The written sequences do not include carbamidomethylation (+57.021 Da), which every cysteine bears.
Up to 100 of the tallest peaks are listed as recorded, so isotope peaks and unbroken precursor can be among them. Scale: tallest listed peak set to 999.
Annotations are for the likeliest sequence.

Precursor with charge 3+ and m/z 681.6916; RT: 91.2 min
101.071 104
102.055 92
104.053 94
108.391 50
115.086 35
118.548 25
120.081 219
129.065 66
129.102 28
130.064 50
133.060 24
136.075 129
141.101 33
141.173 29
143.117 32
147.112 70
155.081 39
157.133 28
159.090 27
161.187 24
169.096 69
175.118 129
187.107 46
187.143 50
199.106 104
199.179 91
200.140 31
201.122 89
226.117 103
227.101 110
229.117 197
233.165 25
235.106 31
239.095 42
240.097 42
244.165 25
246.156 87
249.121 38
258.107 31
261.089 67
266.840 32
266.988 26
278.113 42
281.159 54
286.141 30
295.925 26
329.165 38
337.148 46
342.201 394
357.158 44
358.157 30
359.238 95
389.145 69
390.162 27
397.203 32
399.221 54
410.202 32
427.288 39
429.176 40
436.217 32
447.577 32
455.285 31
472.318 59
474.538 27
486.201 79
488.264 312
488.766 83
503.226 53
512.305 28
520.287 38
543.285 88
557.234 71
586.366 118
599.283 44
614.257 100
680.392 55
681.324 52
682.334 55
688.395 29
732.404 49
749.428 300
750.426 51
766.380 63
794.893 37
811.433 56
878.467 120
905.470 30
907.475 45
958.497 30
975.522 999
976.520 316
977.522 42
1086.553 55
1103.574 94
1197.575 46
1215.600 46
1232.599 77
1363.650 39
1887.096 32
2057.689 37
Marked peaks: 175.118 y_1, 246.156 y_2, 359.238 y_3, 472.318 y_4, 586.366 y_5, 749.428 y_6, 878.467 y_7, 975.522 y_8, 488.264 y_8++, 1103.574 y_9, 1363.650 y_11, 766.380 y_13++, 794.893 y_14++, 229.117 b_2, 342.201 b_3, 455.285 b_4, 512.305 b_5, 811.433 b_8, 732.404 y_6-NH3, 958.497 y_8-NH3, 1086.553 y_9-NH3, 543.285 y_9-H2O++, 1215.600 y_10-NH3, 201.122 a_2, 427.288 a_4, 141.101 int. PA-CO, 155.081 int. GP, 169.096 int. PA, 199.106 int. PE-CO, 226.117 int. QP, 227.101 int. PE, 240.097 int. EQ-H2O, 258.107 int. EQ, 261.089 int. ME, 278.113 int. YN, 357.158 int. GPAM, 389.145 int. MEQ, 390.162 int. PEY, 399.221 int. DLIG, 429.176 int. PAME, 486.201 int. MEQP, 557.234 int. PAMEQ, 101.071 imm. Q, 102.055 imm. E, 104.053 imm. M, 136.075 imm. Y, 488.766 y_8++ M+1, 750.426 y_6 M+1, 976.520 y_8 M+1, 977.522 y_8 M+2
Suggested sequence: LDLIGPAMEQPEYNLLAR
Posterior probability: 99%
Modified residues: none
Chemical formula: C91H147N23O28S
Theoretical neutral mass: 2042.0507 Da
Mass error: +1.1 ppm
Protein: Probable voltage-gated potassium channel subunit beta (AXG93_4102s1030, A0A176VXZ8)
Taxon: Marchantia polymorpha
Neutral mass: 2042.053 Da
Order taken from the database: L1-D2, P6-A7

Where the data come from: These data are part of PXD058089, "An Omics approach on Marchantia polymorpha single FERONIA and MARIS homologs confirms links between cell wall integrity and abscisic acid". Sampled organism(s): Marchantia polymorpha. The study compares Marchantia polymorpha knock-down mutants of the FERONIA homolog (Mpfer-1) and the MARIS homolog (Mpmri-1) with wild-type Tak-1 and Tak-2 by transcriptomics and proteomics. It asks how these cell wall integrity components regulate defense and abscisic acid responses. Recorded for this sample: run type: fraction series; material: thallus with rhizoids; pooled conditions: Tak-1, Tak-2, Mpfer-1, Mpmri-1; extract: strong cation exchange fractionation; fraction: SCX fraction 5. Peptides were generated by digestion with trypsin. Instrument: Q Exactive Plus, HCD.